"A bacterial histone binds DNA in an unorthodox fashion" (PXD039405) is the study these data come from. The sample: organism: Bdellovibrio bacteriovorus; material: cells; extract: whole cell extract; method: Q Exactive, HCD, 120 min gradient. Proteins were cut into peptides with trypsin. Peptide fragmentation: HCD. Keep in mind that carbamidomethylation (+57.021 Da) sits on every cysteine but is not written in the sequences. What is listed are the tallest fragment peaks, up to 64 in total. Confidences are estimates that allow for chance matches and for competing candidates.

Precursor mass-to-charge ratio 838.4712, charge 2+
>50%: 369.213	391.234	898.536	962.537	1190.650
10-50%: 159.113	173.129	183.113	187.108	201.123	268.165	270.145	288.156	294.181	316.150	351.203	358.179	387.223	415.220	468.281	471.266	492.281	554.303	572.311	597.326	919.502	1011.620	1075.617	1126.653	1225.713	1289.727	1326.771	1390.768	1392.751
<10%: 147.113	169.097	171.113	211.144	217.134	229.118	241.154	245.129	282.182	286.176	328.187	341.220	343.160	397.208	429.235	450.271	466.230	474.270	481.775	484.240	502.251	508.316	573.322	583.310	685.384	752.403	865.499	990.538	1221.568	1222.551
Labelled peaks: y1 +K 147.11; y2 +F 294.18; y3 +P 391.23; y4 +T 492.28; y6 +M[+15.9949]L 752.40; y8 +PL 962.54; y8++ 481.78; y9 +L 1075.62; y10 +D 1190.65; y11 +V 1289.73; y12 +T 1390.77; b2 +VS 187.11; b3 +V 286.18; b4 +T 387.22; y4-H2O 474.27; y8-CH4SO 898.54; y9-CH4SO 1011.62; y10-CH4SO 1126.65; y11-CH4SO 1225.71; y12-CH4SO 1326.77; b2-H2O 169.10; b3-H2O 268.17; b4-H2O 369.21; b5-H2O 468.28; b6-H2O 583.31; a2 159.11; int. VT-CO 173.13; int. VT-H2O 183.11; int. VT 201.12; int. LP 211.14; int. PF-CO 217.13; int. DL 229.12; int. PF 245.13; int. SVT-H2O 270.15; int. SVT 288.16; int. TVD 316.15; int. VDL 328.19; int. PLM[+15.9949] 358.18; int. VTVD 415.22; int. TVDL 429.24; int. LPLM[+15.9949] 471.27; int. PLM[+15.9949]LT 572.31
Likeliest peptide: VSVTVDLPLM[+15.9949]LTPFK
Conf.: 99%
Next best: none close
PTMs: oxidation on M10; Elemental formula: C78H130N16O22S; Monoisotopic mass: 1674.9266 Da; Error: +0.7 ppm; Cleavages seen: 11 of 14; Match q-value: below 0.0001; Measured neutral mass: 1674.928 Da; Order not shown by the fragments: V1-S2, P8-L9, M10-L11